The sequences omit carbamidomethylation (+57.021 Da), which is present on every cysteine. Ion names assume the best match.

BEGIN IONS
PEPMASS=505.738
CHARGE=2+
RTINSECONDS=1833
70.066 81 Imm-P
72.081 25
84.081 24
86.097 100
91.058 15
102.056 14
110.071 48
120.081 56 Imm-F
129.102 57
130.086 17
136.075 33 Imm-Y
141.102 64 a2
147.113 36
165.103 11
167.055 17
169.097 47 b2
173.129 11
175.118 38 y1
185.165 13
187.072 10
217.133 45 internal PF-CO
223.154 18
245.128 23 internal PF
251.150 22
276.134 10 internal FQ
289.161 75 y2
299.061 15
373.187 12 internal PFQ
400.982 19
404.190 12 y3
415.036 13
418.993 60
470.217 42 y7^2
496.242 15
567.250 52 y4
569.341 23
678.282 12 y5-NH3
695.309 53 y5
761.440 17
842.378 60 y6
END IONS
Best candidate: APFQYDNR
Est. probability: 99%
Modifications: none; Molecular formula: C45H63N13O14; Theoretical neutral mass: 1009.4617 Da; Backbone bonds with an ion: 7 of 7; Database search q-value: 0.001; Precursor neutral mass: 1009.461 Da; Termini: one end was not made by the enzyme; Order taken from the database: none

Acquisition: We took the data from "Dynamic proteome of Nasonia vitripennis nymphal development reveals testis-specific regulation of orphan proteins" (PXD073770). The sample derives from Nasonia vitripennis. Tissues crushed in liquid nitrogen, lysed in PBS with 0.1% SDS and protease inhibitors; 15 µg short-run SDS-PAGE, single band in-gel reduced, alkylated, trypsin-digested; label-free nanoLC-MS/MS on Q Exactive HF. Digestion was done with trypsin. The spectra were recorded on Q Exactive HF.